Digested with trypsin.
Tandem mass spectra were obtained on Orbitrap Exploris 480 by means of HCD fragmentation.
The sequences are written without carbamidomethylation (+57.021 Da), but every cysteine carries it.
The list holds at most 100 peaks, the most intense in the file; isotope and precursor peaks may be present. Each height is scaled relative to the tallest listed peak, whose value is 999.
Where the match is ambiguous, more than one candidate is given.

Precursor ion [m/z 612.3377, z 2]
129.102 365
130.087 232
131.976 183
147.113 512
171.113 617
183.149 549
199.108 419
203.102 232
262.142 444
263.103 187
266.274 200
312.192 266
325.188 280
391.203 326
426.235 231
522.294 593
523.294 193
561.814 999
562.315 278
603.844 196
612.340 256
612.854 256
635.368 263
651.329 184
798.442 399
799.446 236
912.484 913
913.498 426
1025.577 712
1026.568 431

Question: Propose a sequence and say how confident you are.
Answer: TPLNYIFLDK (near certain)

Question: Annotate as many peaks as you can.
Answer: y9++ 561.814, y7 912.484, y8 1025.577, a2 171.113, y4 522.294, y1 147.113, y2 262.142, b2 199.108, y6 798.442, y1-H2O 129.102, int PLN 325.188, y9++ isotope 562.315, b3 312.192, prec++ 612.340, y6 isotope 799.446, y1-NH3 130.087, b4 426.235, y4 isotope 523.294